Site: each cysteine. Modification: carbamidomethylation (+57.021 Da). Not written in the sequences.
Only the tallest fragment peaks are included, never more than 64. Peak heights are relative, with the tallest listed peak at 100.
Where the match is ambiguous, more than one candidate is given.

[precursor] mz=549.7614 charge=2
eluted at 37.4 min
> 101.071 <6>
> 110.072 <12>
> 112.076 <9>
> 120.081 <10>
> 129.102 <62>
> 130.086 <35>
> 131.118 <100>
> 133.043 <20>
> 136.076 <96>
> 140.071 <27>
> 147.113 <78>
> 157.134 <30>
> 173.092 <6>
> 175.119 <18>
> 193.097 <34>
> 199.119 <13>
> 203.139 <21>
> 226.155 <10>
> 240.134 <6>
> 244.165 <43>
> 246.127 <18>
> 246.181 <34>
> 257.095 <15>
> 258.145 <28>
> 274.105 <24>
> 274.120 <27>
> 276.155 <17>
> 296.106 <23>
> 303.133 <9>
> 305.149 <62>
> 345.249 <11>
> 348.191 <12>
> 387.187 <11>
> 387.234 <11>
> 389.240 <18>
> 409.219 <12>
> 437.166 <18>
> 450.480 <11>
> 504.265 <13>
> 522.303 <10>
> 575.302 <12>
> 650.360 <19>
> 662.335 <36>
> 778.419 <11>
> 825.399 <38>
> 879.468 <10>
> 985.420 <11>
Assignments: y1 147.11, y2 276.16, y3 389.24, y4 504.27, y5 575.30, y6 662.34, y7 825.40, y8 985.42, b2 274.12, y1-18 129.10, y1-17 130.09, y2-18 258.15, a2 246.13, int(SAD) 274.11, int(SADL) 387.19, int(YSAD) 437.17, immonium C(cam) 133.04, immonium Y 136.08
Candidates, best first: {"LCYSADLEK": "99%"}
Modified residues: only the fixed ones
Theoretical neutral mass: 1097.5063 Da
Error: +1.8 ppm
Intensity explained: 49%
Bonds covered: 8 of 8
Precursor neutral mass: 1097.508 Da

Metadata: Species: Equus caballus. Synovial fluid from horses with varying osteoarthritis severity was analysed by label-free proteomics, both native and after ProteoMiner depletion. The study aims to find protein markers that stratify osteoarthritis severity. Conditions of this sample: material: synovial fluid; extract: ProteoMiner depleted. The protein sample was treated with trypsin for digestion. Run on Q Exactive.